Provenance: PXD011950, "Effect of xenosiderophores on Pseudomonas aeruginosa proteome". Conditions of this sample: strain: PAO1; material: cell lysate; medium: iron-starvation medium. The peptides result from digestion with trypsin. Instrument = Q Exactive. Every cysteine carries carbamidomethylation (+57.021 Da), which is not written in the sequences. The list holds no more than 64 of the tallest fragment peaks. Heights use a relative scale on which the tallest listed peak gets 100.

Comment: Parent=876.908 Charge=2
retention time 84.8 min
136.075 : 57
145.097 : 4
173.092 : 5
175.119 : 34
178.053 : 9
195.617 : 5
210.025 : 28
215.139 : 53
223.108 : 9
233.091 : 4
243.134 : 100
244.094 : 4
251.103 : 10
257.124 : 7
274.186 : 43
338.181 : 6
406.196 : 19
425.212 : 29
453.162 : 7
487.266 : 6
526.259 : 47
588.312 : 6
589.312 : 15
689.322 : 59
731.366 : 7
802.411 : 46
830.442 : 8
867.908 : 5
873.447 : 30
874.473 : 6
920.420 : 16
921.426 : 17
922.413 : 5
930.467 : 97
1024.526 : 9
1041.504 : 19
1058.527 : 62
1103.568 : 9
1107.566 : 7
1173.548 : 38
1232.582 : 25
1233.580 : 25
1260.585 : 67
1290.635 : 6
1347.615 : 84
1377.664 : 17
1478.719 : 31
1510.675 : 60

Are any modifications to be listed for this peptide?
Negative.

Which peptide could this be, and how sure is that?
  IEYSSDQGALYTSYR (99%)

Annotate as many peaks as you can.
y1 175.119, y2 338.181, y3 425.212, y4 526.259, y5 689.322, y6 802.411, y7 873.447, y8 930.467, y9 1058.527, y10 1173.548, y11 1260.585, y12 1347.615, y13 1510.675, b2 243.134, b3 406.196, y9-17 1041.504, a2 215.139, prec-18^2+ 867.908, internal YS-28 223.108, internal YS-18 233.091, internal DQ 244.094, internal YS 251.103, internal QGA 257.124, internal YSSD 453.162, imm(Y) 136.075